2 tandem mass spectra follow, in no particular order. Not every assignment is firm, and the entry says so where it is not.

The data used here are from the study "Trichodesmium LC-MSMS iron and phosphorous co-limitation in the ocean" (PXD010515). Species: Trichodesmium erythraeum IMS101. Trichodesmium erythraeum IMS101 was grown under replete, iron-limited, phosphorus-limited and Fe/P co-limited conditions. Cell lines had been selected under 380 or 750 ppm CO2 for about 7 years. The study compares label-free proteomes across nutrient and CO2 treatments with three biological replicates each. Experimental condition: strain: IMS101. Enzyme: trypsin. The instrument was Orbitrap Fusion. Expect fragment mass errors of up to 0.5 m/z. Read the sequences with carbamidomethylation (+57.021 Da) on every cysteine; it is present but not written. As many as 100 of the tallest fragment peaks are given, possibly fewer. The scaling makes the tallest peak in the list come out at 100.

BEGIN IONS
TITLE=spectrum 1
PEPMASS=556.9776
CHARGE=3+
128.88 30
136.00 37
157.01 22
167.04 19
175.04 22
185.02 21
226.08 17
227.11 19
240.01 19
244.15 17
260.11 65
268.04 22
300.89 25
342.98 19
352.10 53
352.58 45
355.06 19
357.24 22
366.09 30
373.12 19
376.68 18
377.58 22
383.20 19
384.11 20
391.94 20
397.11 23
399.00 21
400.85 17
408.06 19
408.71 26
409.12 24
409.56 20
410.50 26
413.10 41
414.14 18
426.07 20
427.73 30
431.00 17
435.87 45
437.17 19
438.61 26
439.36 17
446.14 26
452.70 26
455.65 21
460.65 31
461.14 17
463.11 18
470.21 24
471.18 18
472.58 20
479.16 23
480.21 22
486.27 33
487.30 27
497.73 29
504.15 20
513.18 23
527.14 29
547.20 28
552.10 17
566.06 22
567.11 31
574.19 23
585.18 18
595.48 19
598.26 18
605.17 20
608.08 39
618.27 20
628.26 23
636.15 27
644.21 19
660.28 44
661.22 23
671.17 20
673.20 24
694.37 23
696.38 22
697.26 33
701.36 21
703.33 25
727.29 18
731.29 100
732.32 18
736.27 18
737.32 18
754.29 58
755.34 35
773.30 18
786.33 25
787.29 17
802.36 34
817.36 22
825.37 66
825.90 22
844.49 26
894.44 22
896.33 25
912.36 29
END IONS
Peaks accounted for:
y2 +LK 260.11
y3 +H 397.11
y6 +GQD 697.26
y7 +G 754.29
y7++ 377.58
y8 +A 825.37
y8++ 413.10
b4 547.20
b5 +I 660.28
b6 +A 731.29
b6++ 366.09
b7 +L 844.49
b5 isotope 661.22
b6 isotope 732.32
y7 isotope 755.34
Top candidate: KRFDIALAGGQDHLK
Confidence: secure

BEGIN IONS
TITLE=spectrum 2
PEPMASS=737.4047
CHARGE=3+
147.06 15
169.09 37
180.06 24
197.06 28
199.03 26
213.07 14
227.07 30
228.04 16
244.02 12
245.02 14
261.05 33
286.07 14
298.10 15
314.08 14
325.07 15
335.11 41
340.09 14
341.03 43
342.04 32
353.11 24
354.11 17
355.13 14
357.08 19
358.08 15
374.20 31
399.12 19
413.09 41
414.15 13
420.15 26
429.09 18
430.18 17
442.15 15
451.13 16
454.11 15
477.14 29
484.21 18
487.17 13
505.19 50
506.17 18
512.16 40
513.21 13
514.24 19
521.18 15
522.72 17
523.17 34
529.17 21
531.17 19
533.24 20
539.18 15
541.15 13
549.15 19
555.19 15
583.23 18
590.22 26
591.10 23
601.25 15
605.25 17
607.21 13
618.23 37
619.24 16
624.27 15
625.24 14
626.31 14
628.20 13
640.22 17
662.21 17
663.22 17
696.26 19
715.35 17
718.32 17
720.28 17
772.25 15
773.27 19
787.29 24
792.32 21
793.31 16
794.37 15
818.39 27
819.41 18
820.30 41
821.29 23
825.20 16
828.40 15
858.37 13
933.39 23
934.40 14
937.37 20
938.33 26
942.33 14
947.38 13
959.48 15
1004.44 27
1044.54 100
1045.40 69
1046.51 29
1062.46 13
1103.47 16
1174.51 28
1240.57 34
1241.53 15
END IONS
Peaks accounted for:
y1 +K 147.06
y4 +AMA 420.15
y5 +L 533.24
y8 +TAL 818.39
y9 +E 947.38
y10 +P 1044.54
y10++ 523.17
y12 +PV 1240.57
b2 +LM[+15.9949] 261.05
b3 +L 374.20
b4 +M 505.19
b5 +I 618.23
b6 +P 715.35
b7 +G 772.25
b4-H2O 487.17
a5 590.22
b4 isotope 506.17
b5 isotope 619.24
y8 isotope 819.41
y10 isotope 1045.40
y12 isotope 1241.53
Top candidate: LM[+15.9949]LMIPGPTPVPETALLAMAK
Confidence: favoured
Alternative assignments: LMLM[+15.9949]IPGPTPVPETALLAMAK, outside chance